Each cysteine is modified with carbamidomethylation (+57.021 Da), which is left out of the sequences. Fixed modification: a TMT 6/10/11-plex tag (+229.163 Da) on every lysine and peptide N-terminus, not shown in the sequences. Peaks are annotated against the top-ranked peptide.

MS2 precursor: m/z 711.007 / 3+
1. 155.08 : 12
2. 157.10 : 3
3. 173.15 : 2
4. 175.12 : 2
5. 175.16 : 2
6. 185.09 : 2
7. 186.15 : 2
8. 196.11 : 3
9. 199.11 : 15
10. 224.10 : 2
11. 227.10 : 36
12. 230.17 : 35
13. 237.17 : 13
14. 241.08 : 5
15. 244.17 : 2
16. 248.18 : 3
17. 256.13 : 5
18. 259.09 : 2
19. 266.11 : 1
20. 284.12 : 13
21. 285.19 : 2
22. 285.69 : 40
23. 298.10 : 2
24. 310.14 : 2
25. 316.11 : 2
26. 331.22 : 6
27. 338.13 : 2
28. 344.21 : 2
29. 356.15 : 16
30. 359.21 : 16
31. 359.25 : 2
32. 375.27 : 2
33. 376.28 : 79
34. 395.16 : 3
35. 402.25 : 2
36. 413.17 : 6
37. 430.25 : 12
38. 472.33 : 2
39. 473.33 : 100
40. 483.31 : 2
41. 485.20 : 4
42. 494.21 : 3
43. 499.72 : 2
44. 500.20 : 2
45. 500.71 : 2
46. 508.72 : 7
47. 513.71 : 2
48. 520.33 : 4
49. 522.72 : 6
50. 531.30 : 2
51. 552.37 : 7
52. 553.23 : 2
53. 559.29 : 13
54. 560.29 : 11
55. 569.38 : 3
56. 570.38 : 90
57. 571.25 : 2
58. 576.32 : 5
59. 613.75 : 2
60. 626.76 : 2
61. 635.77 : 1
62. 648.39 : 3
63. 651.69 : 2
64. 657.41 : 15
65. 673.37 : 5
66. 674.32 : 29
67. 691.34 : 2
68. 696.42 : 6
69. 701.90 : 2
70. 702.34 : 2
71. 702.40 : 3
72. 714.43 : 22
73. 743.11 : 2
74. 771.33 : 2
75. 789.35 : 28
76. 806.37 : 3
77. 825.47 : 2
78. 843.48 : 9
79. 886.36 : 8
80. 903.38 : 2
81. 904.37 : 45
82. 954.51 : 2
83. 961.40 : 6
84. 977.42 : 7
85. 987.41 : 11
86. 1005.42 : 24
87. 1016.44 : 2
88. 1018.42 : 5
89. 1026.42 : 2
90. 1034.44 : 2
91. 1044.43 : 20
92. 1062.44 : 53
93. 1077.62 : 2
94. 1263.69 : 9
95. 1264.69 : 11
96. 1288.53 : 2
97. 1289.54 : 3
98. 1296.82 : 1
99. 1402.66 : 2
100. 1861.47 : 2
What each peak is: 473.33 [y2] | 570.38 [y3] | 376.28 [y1] | 1062.44 [b8] | 904.37 [b6] | 285.69 [y3^2] | 227.10 [PE internal] | 230.17 [intact tag] | 674.32 [b4] | 789.35 [b5] | 1005.42 [b7] | 714.43 [y5] | 1044.43 [b8-H2O] | 356.15 [PEE internal] | 359.21 [b1] | 199.11 [PE-CO internal] | 657.41 [y4] | 559.29 [b3] | 284.12 [GPE internal] | 237.17 [y2^2] | 430.25 [b2] | 155.08 [GP internal] | 987.41 [b7-H2O] | 843.48 [y6] | 886.36 [b6-H2O] | 977.42 [a7] | 552.37 [y3-H2O] | 696.42 [y5-H2O] | 331.22 [a1] | 413.17 [GPEE internal] | 256.13 [TGP internal] | 241.08 [EE-H2O internal] | 1289.54 [b10 M+1] | 157.10 [SP-CO internal] | 338.13 [PEE-H2O internal] | 259.09 [EE internal] | 402.25 [a2] | 531.30 [a3] | 771.33 [b5-H2O] | 954.51 [y7-H2O] | 825.47 [y6-H2O] | 1288.53 [b10] | 1034.44 [a8] | 316.11 [AED internal] | 359.25 [y1-NH3] | 298.10 [AED-H2O internal] | 185.09 [SP internal] | 500.20 [PEEGS internal] | 266.11 [GPE-H2O internal]
Candidate sequences:
1) EAEDDDTGPEEGSPPK: very high
Formula: C83[13C]8H141N19[15N]2O37
Calculated mass: 2130.0006 Da
From protein: Trans-Golgi network integral membrane protein 2 (TGOLN2, O43493)

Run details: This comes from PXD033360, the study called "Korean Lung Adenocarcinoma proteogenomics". The sample was sourced from Homo sapiens. Conditions of this sample: material: lung tissue; clinical group: never-smoker lung adenocarcinoma without EGFR or ALK alteration; extract: tryptic peptides, high-pH reversed-phase fraction, global proteome; fraction: 10. Cleavage enzyme: trypsin. Instrument used: Q Exactive. Fragmentation used: HCD.